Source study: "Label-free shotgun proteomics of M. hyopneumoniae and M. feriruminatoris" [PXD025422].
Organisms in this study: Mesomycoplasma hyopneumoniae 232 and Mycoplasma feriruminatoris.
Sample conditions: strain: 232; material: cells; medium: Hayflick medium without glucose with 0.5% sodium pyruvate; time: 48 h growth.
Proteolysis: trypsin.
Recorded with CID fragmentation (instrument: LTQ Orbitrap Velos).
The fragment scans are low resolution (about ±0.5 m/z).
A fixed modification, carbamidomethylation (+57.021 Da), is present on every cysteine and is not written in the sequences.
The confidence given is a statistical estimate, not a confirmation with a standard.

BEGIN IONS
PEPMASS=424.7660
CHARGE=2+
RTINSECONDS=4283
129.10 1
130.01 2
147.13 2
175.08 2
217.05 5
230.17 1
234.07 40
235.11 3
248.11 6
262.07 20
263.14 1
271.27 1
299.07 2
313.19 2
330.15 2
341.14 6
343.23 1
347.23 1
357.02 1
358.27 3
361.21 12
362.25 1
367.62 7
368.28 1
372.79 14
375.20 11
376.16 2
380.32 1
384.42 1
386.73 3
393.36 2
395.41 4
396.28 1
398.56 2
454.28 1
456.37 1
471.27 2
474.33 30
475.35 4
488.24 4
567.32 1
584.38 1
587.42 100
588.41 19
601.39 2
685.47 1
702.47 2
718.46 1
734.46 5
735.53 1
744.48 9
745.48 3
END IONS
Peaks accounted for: 130.01 [y1-NH3]; 147.13 [y1]; 234.07 [a2]; 248.11 [y2]; 262.07 [b2]; 358.27 [b3-NH3]; 361.21 [y3]; 362.25 [y3 iso1]; 375.20 [b3]; 376.16 [b3 iso1]; 471.27 [b4-NH3]; 474.33 [y4]; 475.35 [y4 iso1]; 488.24 [b4]; 587.42 [y5]; 588.41 [y5 iso1]; 601.39 [b5]; 734.46 [y6]; 735.53 [y6 iso1]
Sequence: NFLLITK [0.99]
Modified residues: none
Theoretical neutral mass: 847.5167 Da
Error: +0.8 ppm
Protein: Methionine--tRNA ligase (metG, Q600P5)
Protein positions: 493-499
Taxon: Mesomycoplasma hyopneumoniae
Observed mass: 847.517 Da
Residues the ladder does not order: none